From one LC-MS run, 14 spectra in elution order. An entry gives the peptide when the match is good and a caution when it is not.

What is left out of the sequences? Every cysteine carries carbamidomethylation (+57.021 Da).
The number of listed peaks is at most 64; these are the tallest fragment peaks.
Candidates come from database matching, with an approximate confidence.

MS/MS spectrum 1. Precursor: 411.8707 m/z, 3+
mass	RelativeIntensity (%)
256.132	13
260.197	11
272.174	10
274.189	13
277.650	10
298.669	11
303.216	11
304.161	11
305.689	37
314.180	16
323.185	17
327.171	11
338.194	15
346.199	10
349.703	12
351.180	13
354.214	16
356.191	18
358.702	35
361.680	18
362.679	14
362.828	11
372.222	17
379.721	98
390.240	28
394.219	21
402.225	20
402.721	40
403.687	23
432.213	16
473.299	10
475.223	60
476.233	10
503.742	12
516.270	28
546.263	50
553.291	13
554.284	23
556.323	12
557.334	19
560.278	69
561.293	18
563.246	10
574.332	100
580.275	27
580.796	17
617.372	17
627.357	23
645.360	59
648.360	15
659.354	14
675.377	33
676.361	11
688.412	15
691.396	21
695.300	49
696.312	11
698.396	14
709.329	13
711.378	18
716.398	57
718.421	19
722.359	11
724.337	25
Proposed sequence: INPANPEDHAR
Conf.: tentative
Assignments: 362.679 [y6++]; 503.742 [y9++]; 724.337 [y6+]

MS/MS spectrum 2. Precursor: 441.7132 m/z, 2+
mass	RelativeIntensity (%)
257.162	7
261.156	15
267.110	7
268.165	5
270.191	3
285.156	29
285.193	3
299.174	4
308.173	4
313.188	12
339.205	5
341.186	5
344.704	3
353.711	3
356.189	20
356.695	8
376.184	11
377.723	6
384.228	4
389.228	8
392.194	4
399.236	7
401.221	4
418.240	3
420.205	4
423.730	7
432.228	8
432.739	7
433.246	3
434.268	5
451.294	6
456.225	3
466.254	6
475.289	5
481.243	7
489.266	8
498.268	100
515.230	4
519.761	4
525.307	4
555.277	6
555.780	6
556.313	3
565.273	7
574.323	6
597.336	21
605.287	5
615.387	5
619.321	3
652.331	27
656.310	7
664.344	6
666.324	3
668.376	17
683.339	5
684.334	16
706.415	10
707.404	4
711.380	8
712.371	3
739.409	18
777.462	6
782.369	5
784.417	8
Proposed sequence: TEYIDNK
Conf.: good
Mods: none
Monoisotopic mass: 881.4131 Da
Explained intensity: 11%
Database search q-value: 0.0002
Assignments: 261.156 [y2+]; 376.184 [y3+]; 489.266 [y4+]; 652.331 [y5+]

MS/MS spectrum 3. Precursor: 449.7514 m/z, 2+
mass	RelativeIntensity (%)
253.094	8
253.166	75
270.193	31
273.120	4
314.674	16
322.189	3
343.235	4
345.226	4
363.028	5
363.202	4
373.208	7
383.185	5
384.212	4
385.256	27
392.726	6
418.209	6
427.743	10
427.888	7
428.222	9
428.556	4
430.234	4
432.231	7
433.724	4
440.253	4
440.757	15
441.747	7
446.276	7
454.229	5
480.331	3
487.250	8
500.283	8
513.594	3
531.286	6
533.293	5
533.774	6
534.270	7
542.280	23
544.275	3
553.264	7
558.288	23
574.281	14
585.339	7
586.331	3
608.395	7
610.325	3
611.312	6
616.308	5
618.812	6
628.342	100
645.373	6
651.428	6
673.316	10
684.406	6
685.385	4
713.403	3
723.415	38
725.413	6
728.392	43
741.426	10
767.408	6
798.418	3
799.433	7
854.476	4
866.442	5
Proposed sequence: AVGIAGGPEK
Conf.: good
Mods: none
Monoisotopic mass: 897.4920 Da
Explained intensity: 12%
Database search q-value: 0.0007
Protein match: NADP-dependent oxidoreductase (BHS09_15350, A0AAE6KSE3)
Assignments: 373.208 [y3+]; 430.234 [y4+]; 487.250 [y5+]; 558.288 [y6+]; 728.392 [y8+]
Probably mixed in: IRPLQDR [z=2] - 270.193 [b2+]; 480.331 [b4+]; 531.286 [y4+]; 628.342 [y5+]; 723.415 [b6+]

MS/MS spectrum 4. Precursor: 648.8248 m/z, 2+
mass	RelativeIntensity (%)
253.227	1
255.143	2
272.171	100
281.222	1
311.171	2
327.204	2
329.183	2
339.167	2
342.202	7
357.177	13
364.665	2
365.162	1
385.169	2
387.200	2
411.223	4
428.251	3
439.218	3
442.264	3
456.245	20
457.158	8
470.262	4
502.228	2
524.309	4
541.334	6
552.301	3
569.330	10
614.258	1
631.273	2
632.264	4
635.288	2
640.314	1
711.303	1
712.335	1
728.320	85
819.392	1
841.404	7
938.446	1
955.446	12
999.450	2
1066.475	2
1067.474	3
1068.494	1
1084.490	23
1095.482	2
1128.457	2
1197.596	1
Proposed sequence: VIENIPEDDPR
Conf.: firm
Mods: none
Monoisotopic mass: 1295.6357 Da
Explained intensity: 88%
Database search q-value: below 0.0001
Protein match: Putative K(+)-stimulated pyrophosphate-energized sodium pump (hppA, Q1DBQ0)
Assignments: 255.143 [y2-NH3+]; 272.171 [y2+]; 339.167 [internal-IEN-H2O]; 342.202 [b3+]; 357.177 [internal-IEN]; 364.665 [y6++]; 387.200 [y3+]; 428.251 [a4+]; 439.218 [b4-NH3+]; 456.245 [b4+]; 457.158 [internal-PEDD]; 470.262 [internal-IENI]; 502.228 [y4+]; 541.334 [a5+]; 552.301 [b5-NH3+]; 569.330 [b5+]; 631.273 [y5+]; 640.314 [precursor-NH3++]; 728.320 [y6+]; 841.404 [y7+]; 955.446 [y8+]; 1066.475 [y9-H2O+]; 1084.490 [y9+]

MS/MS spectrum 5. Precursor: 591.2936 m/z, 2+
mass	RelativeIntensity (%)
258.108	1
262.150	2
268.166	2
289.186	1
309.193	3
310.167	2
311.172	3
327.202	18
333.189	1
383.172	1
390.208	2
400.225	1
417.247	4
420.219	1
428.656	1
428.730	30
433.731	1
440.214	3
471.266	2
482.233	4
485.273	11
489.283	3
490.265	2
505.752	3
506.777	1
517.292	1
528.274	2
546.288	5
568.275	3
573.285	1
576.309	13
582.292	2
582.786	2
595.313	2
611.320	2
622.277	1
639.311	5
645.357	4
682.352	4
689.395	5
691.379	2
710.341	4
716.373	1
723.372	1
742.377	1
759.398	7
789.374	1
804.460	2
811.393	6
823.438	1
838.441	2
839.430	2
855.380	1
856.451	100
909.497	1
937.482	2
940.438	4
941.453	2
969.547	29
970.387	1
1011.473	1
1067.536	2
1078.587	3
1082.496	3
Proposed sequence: GALEESIGYSR
Conf.: good
Mods: none
Monoisotopic mass: 1180.5724 Da
Explained intensity: 8%
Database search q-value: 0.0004
Assignments: 262.150 [y2+]; 482.233 [y4+]; 582.292 [precursor-H2O++]; 582.786 [precursor-NH3++]; 595.313 [y5+]; 682.352 [y6+]; 811.393 [y7+]; 940.438 [y8+]
Probably mixed in: NVLPNVEQAAK [z=2] - 289.186 [y3+]; 327.202 [b3+]; 417.247 [y4+]; 546.288 [y5+]; 645.357 [y6+]; 759.398 [y7+]; 856.451 [y8+]

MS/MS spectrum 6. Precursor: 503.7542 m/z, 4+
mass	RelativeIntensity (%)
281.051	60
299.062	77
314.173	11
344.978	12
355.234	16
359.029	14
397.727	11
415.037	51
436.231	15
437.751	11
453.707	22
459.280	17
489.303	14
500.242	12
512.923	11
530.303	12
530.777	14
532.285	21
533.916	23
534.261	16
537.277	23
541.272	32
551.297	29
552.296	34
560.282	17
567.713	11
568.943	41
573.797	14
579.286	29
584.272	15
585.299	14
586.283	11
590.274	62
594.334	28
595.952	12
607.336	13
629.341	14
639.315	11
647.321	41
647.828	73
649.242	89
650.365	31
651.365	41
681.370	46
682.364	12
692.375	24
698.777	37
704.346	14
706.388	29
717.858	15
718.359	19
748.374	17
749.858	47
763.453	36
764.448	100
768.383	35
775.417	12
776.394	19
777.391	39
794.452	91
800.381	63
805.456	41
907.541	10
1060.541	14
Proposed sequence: ILWTGM[Oxidation]PHGLDKDQTQR
Conf.: firm
Mods: oxidation on M6
Monoisotopic mass: 2010.9945 Da
Explained intensity: 22%
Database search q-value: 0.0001
Protein match: Big-1 domain-containing protein (BHS09_13065, A0AAE6G7K5)
Assignments: 500.242 [y13+++]; 530.777 [y9++]; 532.285 [y4+]; 533.916 [y14+++]; 595.952 [y15+++]; 639.315 [y11-NH3++]; 647.321 [y5+]; 647.828 [y11++]; 717.858 [y13-CH4SO++]; 718.359 [b6+]; 749.858 [y13++]; 768.383 [y14-CH4SO++]; 775.417 [y6+]; 800.381 [y14++]; 1060.541 [y9+]
Probably mixed in: LQLVGVGYR [z=2] - 355.234 [b3+]; 551.297 [y5+]; 650.365 [y6+]; 763.453 [y7+]

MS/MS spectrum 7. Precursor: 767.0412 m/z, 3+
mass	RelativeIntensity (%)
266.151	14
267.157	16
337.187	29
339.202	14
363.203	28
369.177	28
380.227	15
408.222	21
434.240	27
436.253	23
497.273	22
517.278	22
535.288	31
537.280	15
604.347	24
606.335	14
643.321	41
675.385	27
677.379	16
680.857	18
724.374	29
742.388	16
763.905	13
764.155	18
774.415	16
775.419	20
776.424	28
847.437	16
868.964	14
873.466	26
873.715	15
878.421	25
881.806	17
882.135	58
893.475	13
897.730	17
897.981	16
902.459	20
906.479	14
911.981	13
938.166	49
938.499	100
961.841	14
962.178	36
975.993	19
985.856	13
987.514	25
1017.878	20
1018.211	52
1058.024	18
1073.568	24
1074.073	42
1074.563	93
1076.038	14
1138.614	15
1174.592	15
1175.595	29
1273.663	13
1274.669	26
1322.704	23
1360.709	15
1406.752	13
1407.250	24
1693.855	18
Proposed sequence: GQYFENISPVTGKPFCEVAR
Conf.: good
Mods: only the fixed ones
Monoisotopic mass: 2298.1103 Da
Explained intensity: 8%
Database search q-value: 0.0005
Assignments: 680.857 [y12++]; 724.374 [y13++]; 878.421 [y7+]; 902.459 [y16++]; 975.993 [y17++]; 1360.709 [y12+]
Probably mixed in: VAAPPPAATPAAPAPAAEKPVEKPGHQVTSPFVGTFYR [z=5] - 339.202 [b4+]; 604.347 [b7+]; 643.321 [y5+]; 675.385 [b8+]; 742.388 [y6+]; 1174.592 [y10+]; 1273.663 [y11+]

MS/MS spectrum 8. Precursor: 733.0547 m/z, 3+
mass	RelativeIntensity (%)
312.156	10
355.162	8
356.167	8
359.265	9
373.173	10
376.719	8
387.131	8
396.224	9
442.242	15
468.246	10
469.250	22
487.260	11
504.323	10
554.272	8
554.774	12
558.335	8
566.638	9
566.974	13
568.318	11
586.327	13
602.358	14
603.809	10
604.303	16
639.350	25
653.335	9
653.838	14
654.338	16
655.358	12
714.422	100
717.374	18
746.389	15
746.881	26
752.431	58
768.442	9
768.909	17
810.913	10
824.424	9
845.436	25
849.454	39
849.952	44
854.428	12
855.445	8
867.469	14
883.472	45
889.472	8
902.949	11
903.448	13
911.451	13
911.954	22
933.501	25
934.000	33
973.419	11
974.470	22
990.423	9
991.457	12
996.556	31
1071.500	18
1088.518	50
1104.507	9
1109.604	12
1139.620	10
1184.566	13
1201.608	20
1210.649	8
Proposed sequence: DLKPANIMLLNEQDQDLVK
Conf.: firm
Mods: none
Monoisotopic mass: 2196.1460 Da
Explained intensity: 33%
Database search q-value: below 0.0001
Assignments: 359.265 [y3+]; 376.719 [b7++]; 396.224 [internal-PANI]; 442.242 [b8++]; 602.358 [y5+]; 639.350 [b6+]; 717.374 [y6+]; 752.431 [b7+]; 845.436 [y7+]; 883.472 [b8+]; 974.470 [y8+]; 996.556 [b9+]; 1071.500 [y9-NH3+]; 1088.518 [y9+]; 1201.608 [y10+]

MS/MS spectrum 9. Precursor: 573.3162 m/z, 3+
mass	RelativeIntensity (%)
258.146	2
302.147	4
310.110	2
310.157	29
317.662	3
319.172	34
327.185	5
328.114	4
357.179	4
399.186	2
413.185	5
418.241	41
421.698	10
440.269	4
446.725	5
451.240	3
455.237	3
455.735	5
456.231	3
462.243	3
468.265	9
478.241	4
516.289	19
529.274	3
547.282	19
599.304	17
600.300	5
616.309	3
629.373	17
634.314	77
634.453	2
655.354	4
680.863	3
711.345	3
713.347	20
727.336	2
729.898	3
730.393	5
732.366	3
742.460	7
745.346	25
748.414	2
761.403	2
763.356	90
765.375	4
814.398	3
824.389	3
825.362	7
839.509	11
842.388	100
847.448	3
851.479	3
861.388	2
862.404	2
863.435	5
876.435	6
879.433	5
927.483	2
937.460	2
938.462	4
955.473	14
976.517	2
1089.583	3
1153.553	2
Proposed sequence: FKNEVNFPLLGANVR
Conf.: good
Mods: none
Monoisotopic mass: 1716.9311 Da
Explained intensity: 10%
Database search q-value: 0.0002
Protein match: Bifunctional metallophosphatase/5'-nucleotidase (HNV28_15435, A0A7Y4IIY5)
Assignments: 516.289 [y5+]; 629.373 [y6+]; 732.366 [b6+]; 742.460 [y7+]; 839.509 [y8+]; 862.404 [b7-NH3+]; 879.433 [b7+]; 1089.583 [b9+]

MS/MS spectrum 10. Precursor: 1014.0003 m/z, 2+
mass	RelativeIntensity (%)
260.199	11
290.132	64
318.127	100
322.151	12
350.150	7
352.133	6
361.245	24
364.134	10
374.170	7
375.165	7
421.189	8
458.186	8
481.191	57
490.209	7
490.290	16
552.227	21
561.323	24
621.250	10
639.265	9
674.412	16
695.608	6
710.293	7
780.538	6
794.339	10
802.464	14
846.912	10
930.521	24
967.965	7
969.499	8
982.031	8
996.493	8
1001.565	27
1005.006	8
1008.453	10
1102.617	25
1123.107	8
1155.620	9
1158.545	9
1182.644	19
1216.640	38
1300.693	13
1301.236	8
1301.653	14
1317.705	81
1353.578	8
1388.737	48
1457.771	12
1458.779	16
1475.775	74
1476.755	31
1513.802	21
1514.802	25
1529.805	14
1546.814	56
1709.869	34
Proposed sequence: MWYASATNTAQQLAETLK
Conf.: firm
Mods: none
Monoisotopic mass: 2025.9830 Da
Explained intensity: 77%
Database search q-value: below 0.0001
Assignments: 260.199 [y2+]; 290.132 [a2+]; 318.127 [b2+]; 350.150 [internal-WY]; 361.245 [y3+]; 374.170 [internal-SATN]; 421.189 [internal-WYA]; 481.191 [b3+]; 490.290 [y4+]; 552.227 [b4+]; 561.323 [y5+]; 621.250 [b5-H2O+]; 639.265 [b5+]; 674.412 [y6+]; 710.293 [b6+]; 802.464 [y7+]; 846.912 [y16-NH3++]; 930.521 [y8+]; 1001.565 [y9+]; 1005.006 [precursor-H2O++]; 1102.617 [y10+]; 1216.640 [y11+]; 1300.693 [y12-NH3+]; 1317.705 [y12+]; 1353.578 [b12+]; 1388.737 [y13+]; 1457.771 [y14-H2O+]; 1458.779 [y14-H2O+ isotope]; 1475.775 [y14+]; 1529.805 [y15-NH3+]; 1546.814 [y15+]; 1709.869 [y16+]

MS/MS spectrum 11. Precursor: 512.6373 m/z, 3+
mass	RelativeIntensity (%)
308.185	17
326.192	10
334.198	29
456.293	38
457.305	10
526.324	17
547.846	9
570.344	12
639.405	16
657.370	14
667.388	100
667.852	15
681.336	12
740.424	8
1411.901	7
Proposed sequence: ILALEVMVPNPAIR
Conf.: good
Mods: none
Monoisotopic mass: 1534.8905 Da
Explained intensity: 58%
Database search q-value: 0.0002
Assignments: 334.198 [y6++]; 456.293 [y4+]; 639.405 [b6+]; 667.388 [y6+]

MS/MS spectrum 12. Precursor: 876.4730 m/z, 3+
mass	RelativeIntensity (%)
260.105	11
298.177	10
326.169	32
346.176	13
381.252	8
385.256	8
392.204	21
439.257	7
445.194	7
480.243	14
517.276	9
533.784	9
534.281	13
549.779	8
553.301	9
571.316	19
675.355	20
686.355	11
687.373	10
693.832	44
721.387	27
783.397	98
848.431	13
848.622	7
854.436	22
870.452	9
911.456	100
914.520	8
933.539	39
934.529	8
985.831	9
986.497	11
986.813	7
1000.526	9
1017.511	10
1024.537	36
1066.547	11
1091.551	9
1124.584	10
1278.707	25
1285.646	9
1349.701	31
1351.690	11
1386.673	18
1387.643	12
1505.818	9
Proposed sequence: VLPAPVDLQPFTPEVLGAPDGEPLR
Conf.: good
Mods: none
Monoisotopic mass: 2626.4007 Da
Explained intensity: 62%
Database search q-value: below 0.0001
Assignments: 326.169 [internal-PEV]; 346.176 [internal-PFT]; 381.252 [b4+]; 385.256 [y3+]; 392.204 [y7++]; 439.257 [internal-PEVL]; 480.243 [internal-PAPVD]; 553.301 [internal-PVDLQ]; 571.316 [y5+]; 675.355 [y13++]; 783.397 [y7+]; 854.436 [y8+]; 911.456 [y9+]; 933.539 [b9+]; 1017.511 [y19-NH3++]; 1024.537 [y10+]; 1066.547 [y20-H2O++]; 1278.707 [b12+]; 1349.701 [y13+]

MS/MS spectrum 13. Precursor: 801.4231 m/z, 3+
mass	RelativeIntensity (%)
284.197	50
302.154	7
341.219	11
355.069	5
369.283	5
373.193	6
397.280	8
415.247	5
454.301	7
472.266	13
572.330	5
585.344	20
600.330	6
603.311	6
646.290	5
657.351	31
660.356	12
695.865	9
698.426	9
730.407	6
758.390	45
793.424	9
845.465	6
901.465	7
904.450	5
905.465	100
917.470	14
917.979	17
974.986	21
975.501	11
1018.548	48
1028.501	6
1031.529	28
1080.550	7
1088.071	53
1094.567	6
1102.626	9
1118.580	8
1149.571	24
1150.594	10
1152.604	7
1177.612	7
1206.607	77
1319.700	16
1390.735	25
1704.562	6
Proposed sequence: VQILDTELTRDPASFLAELDR
Conf.: good
Mods: none
Monoisotopic mass: 2401.2489 Da
Explained intensity: 22%
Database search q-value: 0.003
Protein match: Non-ribosomal peptide synthase (MXAN_4595, Q1D3L0)
Assignments: 341.219 [b3+]; 454.301 [b4+]; 603.311 [y5+]; 793.424 [y14-H2O++]; 917.470 [y16++]; 917.979 [y16++ isotope]; 974.986 [y17++]; 1031.529 [y18++]; 1088.071 [y19++]; 1118.580 [y10+]

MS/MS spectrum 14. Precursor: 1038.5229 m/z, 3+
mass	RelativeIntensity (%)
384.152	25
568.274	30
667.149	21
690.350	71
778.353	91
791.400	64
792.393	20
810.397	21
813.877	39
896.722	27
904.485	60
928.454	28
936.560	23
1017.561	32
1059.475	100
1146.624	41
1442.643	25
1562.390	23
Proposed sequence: LPENVEM[Oxidation]VMPGDNIAIEVELITPVAM[Oxidation]EK
Conf.: fair
Close rivals: LPENVEMVM[Oxidation]PGDNIAIEVELITPVAM[Oxidation]EK - speculative
Assignments, assuming the first: 384.152 [internal-PGDN]; 568.274 [internal-PGDNIA]; 690.350 [y6+]; 791.400 [y7+]; 904.485 [y8+]; 928.454 [b8+]; 1017.561 [y9+]; 1059.475 [b9+]; 1146.624 [y10+]; 1442.643 [b13+]

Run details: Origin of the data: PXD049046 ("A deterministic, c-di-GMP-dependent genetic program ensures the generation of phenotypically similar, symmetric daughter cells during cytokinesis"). The sample analysed here came from Myxococcus xanthus. Conditions of this sample: material: cells; treatment: biotin 100 µM and cephalexin 35 µg/ml; time: 4 h; medium: 1% CTT liquid medium; extract: streptavidin enrichment of biotinylated proteins, on-bead tryptic digest. The peptides come from proteins digested with trypsin. Acquired on Orbitrap Exploris 480 with HCD.